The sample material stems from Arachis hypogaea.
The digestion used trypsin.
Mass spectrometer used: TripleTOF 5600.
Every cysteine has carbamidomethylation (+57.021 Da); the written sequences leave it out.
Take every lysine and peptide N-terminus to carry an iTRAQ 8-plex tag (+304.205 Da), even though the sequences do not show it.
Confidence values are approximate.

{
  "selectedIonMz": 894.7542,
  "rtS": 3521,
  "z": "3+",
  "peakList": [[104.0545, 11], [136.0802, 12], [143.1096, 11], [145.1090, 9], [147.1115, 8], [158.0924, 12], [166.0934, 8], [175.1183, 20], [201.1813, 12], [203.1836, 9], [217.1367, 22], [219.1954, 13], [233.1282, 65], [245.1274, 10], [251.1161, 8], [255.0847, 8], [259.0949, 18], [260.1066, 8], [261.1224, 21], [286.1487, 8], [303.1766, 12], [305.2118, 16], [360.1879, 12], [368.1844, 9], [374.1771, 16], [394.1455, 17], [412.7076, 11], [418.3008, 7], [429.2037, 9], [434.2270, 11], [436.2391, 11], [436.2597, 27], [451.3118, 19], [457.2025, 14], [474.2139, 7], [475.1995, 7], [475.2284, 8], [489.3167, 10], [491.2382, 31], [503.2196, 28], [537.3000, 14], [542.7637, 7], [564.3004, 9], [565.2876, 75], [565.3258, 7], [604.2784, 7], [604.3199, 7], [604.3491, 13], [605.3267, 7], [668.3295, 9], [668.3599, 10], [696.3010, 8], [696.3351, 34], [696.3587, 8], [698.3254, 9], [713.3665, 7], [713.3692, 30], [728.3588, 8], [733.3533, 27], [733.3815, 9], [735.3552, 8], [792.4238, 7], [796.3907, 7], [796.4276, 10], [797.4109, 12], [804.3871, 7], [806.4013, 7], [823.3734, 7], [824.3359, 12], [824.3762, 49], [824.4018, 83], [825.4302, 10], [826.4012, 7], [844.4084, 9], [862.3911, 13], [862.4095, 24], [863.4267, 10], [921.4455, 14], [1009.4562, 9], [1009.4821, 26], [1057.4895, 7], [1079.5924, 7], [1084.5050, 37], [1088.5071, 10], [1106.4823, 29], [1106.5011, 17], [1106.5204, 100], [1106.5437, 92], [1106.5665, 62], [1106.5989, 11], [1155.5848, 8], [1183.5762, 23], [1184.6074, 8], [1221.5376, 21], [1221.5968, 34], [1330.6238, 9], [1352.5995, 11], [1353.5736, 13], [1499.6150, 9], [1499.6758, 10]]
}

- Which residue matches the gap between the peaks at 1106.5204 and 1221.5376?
  Observed difference: 115.0172. Matching residue: aspartate (D). Residue mass: 115.0269.

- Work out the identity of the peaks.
  104.0545 (immonium M); 158.0924 (y(1)-NH3); 175.1183 (y(1)); 260.1066 (MGA internal); 286.1487 (y(3)-NH3); 303.1766 (y(3)); 305.2118 (intact tag); 360.1879 (PYV internal); 436.2597 (b(1)); 474.2139 (y(5)-NH3); 491.2382 (y(5)); 537.3000 (a(2)); 565.2876 (b(2)); 604.3199 (y(6)); 668.3295 (a(3)); 696.3351 (b(3)); 733.3533 (y(7)); 824.4018 (b(4)); 844.4084 (y(8)-H2O); 862.4095 (y(8)); 921.4455 (b(5)); 1009.4821 (y(9)); 1084.5050 (b(6)); 1088.5071 (y(10)-H2O); 1106.5204 (y(10)); 1155.5848 (a(7)); 1183.5762 (b(7)); 1221.5376 (y(11)); 1330.6238 (b(8)); 1352.5995 (y(12)); 1499.6758 (y(13))

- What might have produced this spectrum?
  MEMQPYVFMDPFEELGMGAR
Assignment confidence: secure

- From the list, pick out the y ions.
  y1, y3, y5, y6, y7, y8, y9, y10, y11, y12 and y13.

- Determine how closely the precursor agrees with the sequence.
  Computed m/z 894.7508, giving +3.8 ppm error.

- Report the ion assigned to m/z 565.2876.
  mz=565.2876; ion=b(2); description=the first 2 residues (ME), charge 1+

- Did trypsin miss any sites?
  Missed cleavages: none.